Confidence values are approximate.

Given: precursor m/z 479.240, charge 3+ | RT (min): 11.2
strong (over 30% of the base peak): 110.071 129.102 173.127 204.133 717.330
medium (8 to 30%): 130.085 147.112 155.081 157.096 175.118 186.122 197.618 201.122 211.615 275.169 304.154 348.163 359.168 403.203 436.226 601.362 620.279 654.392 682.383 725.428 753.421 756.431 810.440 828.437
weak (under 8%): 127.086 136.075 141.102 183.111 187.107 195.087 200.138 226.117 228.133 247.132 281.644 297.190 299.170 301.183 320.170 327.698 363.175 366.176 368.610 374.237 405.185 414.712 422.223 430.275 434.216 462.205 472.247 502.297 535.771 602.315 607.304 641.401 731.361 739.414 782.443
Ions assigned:
mz,ion
175.118,y1
434.216,y3
620.279,y5
717.330,y6
359.168,y6^2
535.771,y10^2
403.203,y11^3
436.226,y12^3
366.176,b3
348.163,b3-H2O
405.185,b4-H2O
201.122,a2
226.117,int GPA
297.190,int PAK
363.175,int HGPA
110.071,immonium H
Rank 1: EVHGPAKPGEQMR, fairly high, 90%
Chemical formula: C60H98N20O19S
Theoretical neutral mass: 1434.7038 Da
Share of listed intensity explained: 28%
Backbone bonds with an ion: 7 of 12
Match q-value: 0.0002
From protein: Putative UDP-glucose 4-epimerase (NITMOv2_4165, A0A0K2GHX0)
Organism: Nitrospira moscoviensis
Order not fixed by the main ion series: G4-K7, G9-E10, Q11-M12
Looks chimeric with: SLDRPIAGK [z=2] - y1 147.112, y2 204.133, y3 275.169, b4 472.247, y6 641.401, b6 682.383, b7 753.421, y7 756.431, b8 810.440

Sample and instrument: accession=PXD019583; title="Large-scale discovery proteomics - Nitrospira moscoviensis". The biological source of the sample is Nitrospira moscoviensis. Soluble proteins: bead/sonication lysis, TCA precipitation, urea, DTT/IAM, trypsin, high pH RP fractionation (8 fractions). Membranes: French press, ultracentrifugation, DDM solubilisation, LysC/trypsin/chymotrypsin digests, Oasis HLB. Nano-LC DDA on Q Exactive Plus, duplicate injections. Sample details: run type: fraction series; strain: M-1; genome: NZ_CP011801.1; material: cells; medium: NOB mineral salts medium with nitrite; setting: membrane bioreactor, steady state; extract: soluble protein fraction, high pH reversed-phase fractionated; fraction: high pH fraction 2. Cleavage enzyme: trypsin.